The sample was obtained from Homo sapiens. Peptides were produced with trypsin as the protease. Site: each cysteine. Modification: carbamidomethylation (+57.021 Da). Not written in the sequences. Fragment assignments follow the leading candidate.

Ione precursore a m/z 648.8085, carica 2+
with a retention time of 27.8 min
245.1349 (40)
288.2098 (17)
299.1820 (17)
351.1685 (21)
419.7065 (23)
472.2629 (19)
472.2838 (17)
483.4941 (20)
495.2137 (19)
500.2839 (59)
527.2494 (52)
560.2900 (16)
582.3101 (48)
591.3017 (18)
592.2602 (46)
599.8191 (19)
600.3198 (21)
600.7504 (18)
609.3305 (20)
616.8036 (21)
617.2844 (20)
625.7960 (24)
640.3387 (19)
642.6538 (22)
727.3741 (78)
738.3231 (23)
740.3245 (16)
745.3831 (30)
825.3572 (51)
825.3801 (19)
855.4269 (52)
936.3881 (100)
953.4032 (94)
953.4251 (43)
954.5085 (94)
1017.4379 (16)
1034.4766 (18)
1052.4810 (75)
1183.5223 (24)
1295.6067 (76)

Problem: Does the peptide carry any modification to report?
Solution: Yes, record phosphorylation on S7.

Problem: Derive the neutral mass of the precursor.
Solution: Take the m/z, subtract 1.00728, multiply what remains by 2, and you get 1295.602 Da.

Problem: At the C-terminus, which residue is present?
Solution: The residue is arginine (R).

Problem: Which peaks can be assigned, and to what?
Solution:
| m/z | ion |
|---|---|
| 245.1349 | b2 |
| 472.2629 | b4 |
| 500.2839 | y4 |
| 592.2602 | y10(2+) |
| 599.8191 | p-H3PO4(2+) |
| 600.3198 | p-H3PO4(2+) isotope |
| 640.3387 | y6-H3PO4 |
| 727.3741 | y7-H3PO4 |
| 738.3231 | y6 |
| 825.3572 | y7 |
| 855.4269 | y8-H3PO4 |
| 936.3881 | y8-NH3 |
| 953.4032 | y8 |
| 954.5085 | y9-H3PO4 |
| 1034.4766 | y9-H2O |
| 1052.4810 | y9 |
| 1183.5223 | y10 |

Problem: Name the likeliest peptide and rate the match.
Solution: IMVQSAS[+79.9663]PDIR 99%

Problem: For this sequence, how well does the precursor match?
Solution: The computed m/z is 648.8045; the error is therefore +6.1 ppm.